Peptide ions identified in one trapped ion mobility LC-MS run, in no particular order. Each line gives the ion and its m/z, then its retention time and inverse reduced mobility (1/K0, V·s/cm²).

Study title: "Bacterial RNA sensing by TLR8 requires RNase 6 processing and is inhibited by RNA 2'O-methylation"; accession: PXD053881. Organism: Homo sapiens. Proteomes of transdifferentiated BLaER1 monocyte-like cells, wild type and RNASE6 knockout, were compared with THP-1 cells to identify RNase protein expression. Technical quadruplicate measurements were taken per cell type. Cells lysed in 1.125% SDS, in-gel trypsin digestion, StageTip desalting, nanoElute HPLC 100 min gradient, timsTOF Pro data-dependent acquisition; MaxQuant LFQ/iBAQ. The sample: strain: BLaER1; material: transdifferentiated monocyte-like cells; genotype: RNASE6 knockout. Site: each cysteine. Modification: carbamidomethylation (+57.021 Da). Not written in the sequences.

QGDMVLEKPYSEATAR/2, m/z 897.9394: 36.2 min, 1/K0 1.096
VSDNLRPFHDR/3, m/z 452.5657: 14.2 min, 1/K0 0.742
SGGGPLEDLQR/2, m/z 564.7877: 35.8 min, 1/K0 0.865
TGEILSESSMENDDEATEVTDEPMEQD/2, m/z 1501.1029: 70.6 min, 1/K0 1.362
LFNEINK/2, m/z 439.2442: 19.7 min, 1/K0 0.784
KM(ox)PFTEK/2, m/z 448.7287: 4.5 min, 1/K0 0.826
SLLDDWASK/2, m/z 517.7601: 62.1 min, 1/K0 0.834
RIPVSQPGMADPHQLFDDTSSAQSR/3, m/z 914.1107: 57.0 min, 1/K0 0.987
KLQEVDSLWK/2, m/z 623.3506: 43.5 min, 1/K0 0.946
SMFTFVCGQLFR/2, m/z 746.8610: 86.6 min, 1/K0 1.015
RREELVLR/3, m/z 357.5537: 9.3 min, 1/K0 0.728
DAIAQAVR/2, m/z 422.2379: 16.9 min, 1/K0 0.768
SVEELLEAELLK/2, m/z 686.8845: 85.8 min, 1/K0 0.975
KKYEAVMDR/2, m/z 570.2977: 6.8 min, 1/K0 0.887
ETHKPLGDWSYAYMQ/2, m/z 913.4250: 58.9 min, 1/K0 1.098
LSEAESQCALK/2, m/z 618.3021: 15.7 min, 1/K0 0.928
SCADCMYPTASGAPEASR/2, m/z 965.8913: 32.6 min, 1/K0 1.111
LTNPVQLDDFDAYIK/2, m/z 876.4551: 80.9 min, 1/K0 1.109
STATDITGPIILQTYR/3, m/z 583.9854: 71.7 min, 1/K0 0.911
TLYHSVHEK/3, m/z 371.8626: 2.9 min, 1/K0 0.691
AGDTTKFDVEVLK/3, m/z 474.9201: 46.2 min, 1/K0 0.800
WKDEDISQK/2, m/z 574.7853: 9.9 min, 1/K0 0.898
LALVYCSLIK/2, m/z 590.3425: 71.2 min, 1/K0 0.921
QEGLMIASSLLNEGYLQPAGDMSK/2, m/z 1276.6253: 95.0 min, 1/K0 1.382
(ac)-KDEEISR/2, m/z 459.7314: 9.5 min, 1/K0 0.804
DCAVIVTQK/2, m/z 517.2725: 18.3 min, 1/K0 0.862
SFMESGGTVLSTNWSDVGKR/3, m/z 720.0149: 68.6 min, 1/K0 0.927
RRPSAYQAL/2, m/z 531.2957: 10.8 min, 1/K0 0.856
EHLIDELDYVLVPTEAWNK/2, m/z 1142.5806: 87.6 min, 1/K0 1.247
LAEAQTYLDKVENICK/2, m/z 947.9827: 63.8 min, 1/K0 1.179
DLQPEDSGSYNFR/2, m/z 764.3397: 43.6 min, 1/K0 1.001
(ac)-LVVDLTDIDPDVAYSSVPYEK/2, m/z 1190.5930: 91.1 min, 1/K0 1.282
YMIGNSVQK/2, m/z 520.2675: 20.5 min, 1/K0 0.875
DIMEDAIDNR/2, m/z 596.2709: 48.3 min, 1/K0 0.927
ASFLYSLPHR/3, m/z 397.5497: 49.1 min, 1/K0 0.734
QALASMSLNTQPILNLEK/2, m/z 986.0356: 78.3 min, 1/K0 1.169
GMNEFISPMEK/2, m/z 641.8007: 53.8 min, 1/K0 0.926
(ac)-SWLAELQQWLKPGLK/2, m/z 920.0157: 93.6 min, 1/K0 1.164
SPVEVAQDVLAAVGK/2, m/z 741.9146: 85.4 min, 1/K0 1.027
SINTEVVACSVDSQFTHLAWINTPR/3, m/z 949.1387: 85.2 min, 1/K0 1.001
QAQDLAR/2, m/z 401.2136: 5.6 min, 1/K0 0.752
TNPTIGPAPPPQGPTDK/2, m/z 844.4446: 30.4 min, 1/K0 1.064
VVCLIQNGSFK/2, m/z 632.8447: 48.8 min, 1/K0 0.937
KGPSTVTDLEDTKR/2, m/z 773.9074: 13.4 min, 1/K0 1.009
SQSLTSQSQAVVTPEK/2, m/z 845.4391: 28.3 min, 1/K0 1.058
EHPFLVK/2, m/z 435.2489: 16.0 min, 1/K0 0.813
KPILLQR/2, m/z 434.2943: 12.6 min, 1/K0 0.789
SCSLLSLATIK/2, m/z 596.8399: 71.0 min, 1/K0 0.910
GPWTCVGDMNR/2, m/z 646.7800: 41.8 min, 1/K0 0.932
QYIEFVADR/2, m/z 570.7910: 48.5 min, 1/K0 0.909
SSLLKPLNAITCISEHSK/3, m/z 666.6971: 63.3 min, 1/K0 0.977
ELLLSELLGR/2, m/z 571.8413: 87.3 min, 1/K0 0.909